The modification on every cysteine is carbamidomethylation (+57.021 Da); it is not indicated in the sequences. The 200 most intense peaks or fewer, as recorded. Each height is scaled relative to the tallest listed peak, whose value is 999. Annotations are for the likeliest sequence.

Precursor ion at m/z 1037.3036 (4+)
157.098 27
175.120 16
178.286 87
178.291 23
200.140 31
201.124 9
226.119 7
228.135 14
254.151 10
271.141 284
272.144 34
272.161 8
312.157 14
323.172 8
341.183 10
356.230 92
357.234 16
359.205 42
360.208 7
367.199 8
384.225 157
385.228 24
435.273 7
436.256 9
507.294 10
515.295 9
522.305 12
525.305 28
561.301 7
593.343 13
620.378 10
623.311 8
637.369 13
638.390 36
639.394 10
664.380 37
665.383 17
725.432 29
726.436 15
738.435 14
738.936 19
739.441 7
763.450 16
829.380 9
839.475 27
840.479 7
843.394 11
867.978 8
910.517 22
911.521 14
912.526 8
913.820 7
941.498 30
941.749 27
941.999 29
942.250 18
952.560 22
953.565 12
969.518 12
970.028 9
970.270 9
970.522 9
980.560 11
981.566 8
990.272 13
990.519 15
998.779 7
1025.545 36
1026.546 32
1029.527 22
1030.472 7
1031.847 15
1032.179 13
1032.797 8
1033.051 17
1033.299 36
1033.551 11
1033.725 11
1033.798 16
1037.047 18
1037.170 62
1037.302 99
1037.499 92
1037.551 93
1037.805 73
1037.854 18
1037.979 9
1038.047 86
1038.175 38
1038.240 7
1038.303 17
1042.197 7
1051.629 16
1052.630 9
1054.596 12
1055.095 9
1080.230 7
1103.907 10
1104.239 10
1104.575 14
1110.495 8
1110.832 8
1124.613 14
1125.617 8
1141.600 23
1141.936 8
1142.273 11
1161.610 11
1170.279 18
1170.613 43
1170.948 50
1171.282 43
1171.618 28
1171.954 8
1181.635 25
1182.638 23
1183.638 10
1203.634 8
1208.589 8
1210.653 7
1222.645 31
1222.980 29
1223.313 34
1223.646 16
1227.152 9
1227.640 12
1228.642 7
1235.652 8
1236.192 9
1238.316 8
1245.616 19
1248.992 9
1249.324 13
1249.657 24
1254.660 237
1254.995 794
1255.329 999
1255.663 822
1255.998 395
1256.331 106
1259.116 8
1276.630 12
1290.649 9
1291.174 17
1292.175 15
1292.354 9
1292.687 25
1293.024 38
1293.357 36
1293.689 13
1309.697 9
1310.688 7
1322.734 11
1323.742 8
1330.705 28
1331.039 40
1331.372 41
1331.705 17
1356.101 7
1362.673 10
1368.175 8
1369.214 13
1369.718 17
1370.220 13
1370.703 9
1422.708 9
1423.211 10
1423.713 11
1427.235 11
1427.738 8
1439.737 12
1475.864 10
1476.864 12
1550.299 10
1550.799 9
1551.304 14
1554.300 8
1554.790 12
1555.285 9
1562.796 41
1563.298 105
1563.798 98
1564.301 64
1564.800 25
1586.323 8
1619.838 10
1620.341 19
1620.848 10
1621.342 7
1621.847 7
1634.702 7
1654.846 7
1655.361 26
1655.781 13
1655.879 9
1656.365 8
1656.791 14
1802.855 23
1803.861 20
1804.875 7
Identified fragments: 175.120 y1 +R, 435.273 y3 +FI, 522.305 y4 +S, 593.343 y5 +A, 664.380 y6 +A, 763.450 y7 +V, 910.517 y8 +F, 1025.545 y9 +D, 1124.613 y10 +V, 1181.635 y11 +G, 1309.697 y12 +Q, 1655.781 y15 +GCE, 1802.855 y16 +F, 1562.796 y28^2, 1042.197 y28^3, 1654.846 y30^2 +AL, 1170.279 y32^3 +SI, 1254.660 y35^3 +PGV, 1292.354 y36^3 +L, 969.518 y36^4, 157.098 b2 +GV, 271.141 b3 +N, 384.225 b4 +L, 637.369 b7 +PGV, 367.199 b4-17, 356.230 a4, 1032.797 prec-17^4, 1037.047 prec^4, 254.151 int(PGV), 272.161 int(SIA), 341.183 int(PGVS), 525.305 int(PGVSIA), 272.144 b3 iso1, 357.234 a4 iso1, 385.228 b4 iso1, 665.383 y6 iso1, 911.521 y8 iso1, 912.526 y8 iso2, 1026.546 y9 iso1, 1033.051 prec-17^4 iso1, 1033.299 prec-17^4 iso2, 1033.551 prec-17^4 iso3, 1037.302 prec^4 iso1, 1037.551 prec^4 iso2, 1037.805 prec^4 iso3, 1125.617 y10 iso1, 1170.613 y32^3 iso1, 1170.948 y32^3 iso2, 1171.282 y32^3 iso3, 1182.638 y11 iso1, 1183.638 y11 iso2, 1254.995 y35^3 iso1, 1255.329 y35^3 iso2, 1255.663 y35^3 iso3, 1292.687 y36^3 iso1, 1293.024 y36^3 iso2, 1293.357 y36^3 iso3, 1563.298 y28^2 iso1, 1563.798 y28^2 iso2, 1564.301 y28^2 iso3, 1655.361 y30^2 iso1, 1656.791 y15 iso1, 1803.861 y16 iso1, 1804.875 y16 iso2
ID: GVNLPGVSIALPALAEKDKQDLIFGCEQGVDFVAASFIR as its M+1 isotope (confidence 75%); alternatively GVNLPGVSIALPALAEKDKQ[Deamidated]DLIFGCEQGVDFVAASFIR (confidence 10%)
The extra dalton could be deamidation or an isotope peak.
Species: Escherichia coli
Observed mass: 4145.185 Da (M+1 peak)

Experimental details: The sample was taken from Escherichia coli. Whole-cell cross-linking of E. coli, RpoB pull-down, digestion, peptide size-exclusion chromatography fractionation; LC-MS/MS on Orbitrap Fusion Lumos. Sample conditions: fraction: peptide SEC fraction 6. Proteins were proteolysed with trypsin. The spectra come from Orbitrap Fusion Lumos, and fragmentation was by HCD.